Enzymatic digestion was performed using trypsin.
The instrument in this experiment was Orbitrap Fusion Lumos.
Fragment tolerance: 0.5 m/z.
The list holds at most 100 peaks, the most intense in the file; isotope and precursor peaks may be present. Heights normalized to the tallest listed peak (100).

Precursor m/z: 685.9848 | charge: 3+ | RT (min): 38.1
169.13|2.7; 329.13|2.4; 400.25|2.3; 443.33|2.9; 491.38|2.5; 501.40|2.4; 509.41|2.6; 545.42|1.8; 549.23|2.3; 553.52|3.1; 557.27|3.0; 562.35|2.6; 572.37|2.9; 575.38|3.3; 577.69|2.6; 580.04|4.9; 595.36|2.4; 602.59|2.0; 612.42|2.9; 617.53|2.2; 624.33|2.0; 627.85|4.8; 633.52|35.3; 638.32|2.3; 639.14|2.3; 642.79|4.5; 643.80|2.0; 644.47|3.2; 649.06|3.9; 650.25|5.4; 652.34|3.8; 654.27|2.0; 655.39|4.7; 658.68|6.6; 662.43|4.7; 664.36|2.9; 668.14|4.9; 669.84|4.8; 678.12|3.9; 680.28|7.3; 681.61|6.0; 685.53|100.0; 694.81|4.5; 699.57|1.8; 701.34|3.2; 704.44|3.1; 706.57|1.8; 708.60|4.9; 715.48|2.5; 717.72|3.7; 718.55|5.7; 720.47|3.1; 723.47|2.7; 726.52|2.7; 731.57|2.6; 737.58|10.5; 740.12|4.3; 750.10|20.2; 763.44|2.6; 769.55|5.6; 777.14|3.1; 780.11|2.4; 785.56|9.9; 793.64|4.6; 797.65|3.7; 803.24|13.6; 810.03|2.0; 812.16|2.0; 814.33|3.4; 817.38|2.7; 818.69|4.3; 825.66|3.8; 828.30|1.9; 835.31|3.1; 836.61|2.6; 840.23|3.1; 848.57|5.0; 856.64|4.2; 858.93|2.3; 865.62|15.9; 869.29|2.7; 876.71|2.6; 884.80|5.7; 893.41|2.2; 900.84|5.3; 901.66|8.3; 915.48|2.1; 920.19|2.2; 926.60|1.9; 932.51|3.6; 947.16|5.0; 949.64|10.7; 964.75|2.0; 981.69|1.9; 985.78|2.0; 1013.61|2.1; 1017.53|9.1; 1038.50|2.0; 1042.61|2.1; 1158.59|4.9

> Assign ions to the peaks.
575.38	y6
704.44	y7 +E
817.38	y8 +L
932.51	y9 +D
1158.59	y11 +PE
580.04	y11^2
701.34	y13^2 +DQ
750.10	y14^2 +P
785.56	y15^2 +A
865.62	y16^2 +C[+57.0215]
900.84	y17^2 +A
949.64	y18^2 +P
633.52	y18^3
662.43	y19^3 +S
655.39	b7
920.19	b18^2
557.27	y6-18
915.48	y9-17
680.28	parent-18^3

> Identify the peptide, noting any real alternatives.
ASPAC[+57.0215]APDQPEDLEGSRGAK (confidence 0.99)

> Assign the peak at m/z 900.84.
The ion observed at m/z 900.84 is y17^2. It represents the last 17 residues (ACAPDQPEDLEGSRGAK), charge 2+.

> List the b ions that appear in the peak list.
b7 and b18.

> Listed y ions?
y6, y7, y8, y9, y11, y13, y14, y15, y16, y17, y18 and y19.

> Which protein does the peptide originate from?
Nardilysin (NRDC, A0ABM5G7T0), residues 64 to 83.